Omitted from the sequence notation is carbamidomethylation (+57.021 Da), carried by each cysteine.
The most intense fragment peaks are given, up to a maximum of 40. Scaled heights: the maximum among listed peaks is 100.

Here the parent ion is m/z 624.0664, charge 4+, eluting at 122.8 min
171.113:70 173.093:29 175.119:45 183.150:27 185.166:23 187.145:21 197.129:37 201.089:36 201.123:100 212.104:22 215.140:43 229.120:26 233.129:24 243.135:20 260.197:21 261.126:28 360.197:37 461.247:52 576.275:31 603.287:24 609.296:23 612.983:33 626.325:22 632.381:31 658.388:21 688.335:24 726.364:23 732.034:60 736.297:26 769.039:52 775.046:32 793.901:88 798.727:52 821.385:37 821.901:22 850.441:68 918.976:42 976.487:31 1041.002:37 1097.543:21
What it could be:
* VAELEDHIQQLRQELDDQSAR (very high)
Mods: none
Monoisotopic mass: 2492.2255 Da
Mass error: +4.4 ppm
Matched intensity: 64%
Protein match: Spindle-defective protein 5 (spd-5, P91349)
Observed mass: 2492.236 Da
What each peak is:
171.113 70 b2
173.093 29 AE-CO internal
175.119 45 y1
183.150 27 n/a
185.166 23 n/a
187.145 21 n/a
197.129 37 n/a
201.089 36 AE internal
201.123 100 LD-CO internal
212.104 22 n/a
215.140 43 EL-CO internal
229.120 26 LD internal
233.129 24 n/a
243.135 20 EL internal
260.197 21 n/a
261.126 28 n/a
360.197 37 n/a
461.247 52 y4
576.275 31 y5
603.287 24 n/a
609.296 23 y10²⁺
612.983 33 y15³⁺
626.325 22 n/a
632.381 31 n/a
658.388 21 n/a
688.335 24 n/a
726.364 23 n/a
732.034 60 y18³⁺
736.297 26 n/a
769.039 52 n/a
775.046 32 y19³⁺
793.901 88 y13²⁺
798.727 52 y20³⁺
821.385 37 n/a
821.901 22 n/a
850.441 68 y14²⁺
918.976 42 y15²⁺
976.487 31 y16²⁺
1041.002 37 y17²⁺
1097.543 21 y18²⁺

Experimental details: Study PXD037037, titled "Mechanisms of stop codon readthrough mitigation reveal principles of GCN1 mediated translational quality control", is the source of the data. Species listed for the study: Caenorhabditis elegans and Homo sapiens. Proteins were proteolysed with trypsin. The mass spectrometer used was Q Exactive HF, with HCD as the fragmentation method.